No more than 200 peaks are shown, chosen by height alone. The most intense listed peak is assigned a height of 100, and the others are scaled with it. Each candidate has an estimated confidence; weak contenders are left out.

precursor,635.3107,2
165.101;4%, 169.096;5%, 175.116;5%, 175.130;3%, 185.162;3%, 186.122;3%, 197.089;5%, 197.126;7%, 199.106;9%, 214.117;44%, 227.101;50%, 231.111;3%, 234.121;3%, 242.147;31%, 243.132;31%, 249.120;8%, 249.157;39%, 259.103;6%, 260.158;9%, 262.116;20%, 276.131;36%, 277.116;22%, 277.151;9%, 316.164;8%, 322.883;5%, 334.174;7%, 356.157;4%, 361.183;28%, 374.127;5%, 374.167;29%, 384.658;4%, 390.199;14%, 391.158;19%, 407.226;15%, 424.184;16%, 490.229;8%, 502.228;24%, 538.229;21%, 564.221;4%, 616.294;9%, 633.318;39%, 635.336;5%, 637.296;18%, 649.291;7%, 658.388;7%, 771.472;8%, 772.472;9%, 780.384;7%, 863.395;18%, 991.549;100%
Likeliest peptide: VNFEFPEFQL
Certainty: very strong
Mods: none
Molecular formula: C62H84N12O17
Calculated monoisotopic mass: 1268.6077 Da
Matched intensity: 50%
Backbone bonds with an ion: 6 of 9
Species: Homo sapiens
Observed mass: 1268.607 Da
Termini: one end was not made by the enzyme
Peak assignments: 214.117 b2+; 633.318 y5+; 242.147 y2-H2O+; 243.132 y2-NH3+; 374.167 internal-EFP; 361.183 b3+; 502.228 internal-PEFQ; 538.229 internal-NFEF; 391.158 internal-NFE; 637.296 b5+; 863.395 b7+; 424.184 internal-FEF; 407.226 y3+; 390.199 y3-NH3+; 260.158 y2+; 616.294 y5-NH3+; 490.229 b4+; 780.384 y6+; 197.089 b2-NH3+; 356.157 internal-EFP-H2O; 186.122 a2+

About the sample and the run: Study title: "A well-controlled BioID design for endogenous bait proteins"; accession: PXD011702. The sample analysed here came from Homo sapiens. HCT116 cells, doxorubicin 1 µM and biotin 50 µM for 24 h, RIPA lysis, streptavidin bead enrichment of biotinylated proteins, on-bead trypsin digestion, label-free LC-MS/MS on Q Exactive (HCD). Conditions of this sample: strain: HCT116; material: cells; treatment: doxorubicin and biotin; dose: doxorubicin 1 µM; biotin 50 µM; time: 24 h; medium: McCoy's 5A with dialyzed FBS; extract: streptavidin enrichment of biotinylated proteins. Digested with trypsin. The instrument was Q Exactive. Processing: isotope clusters collapsed and converted to charge 1; other peaks left as measured.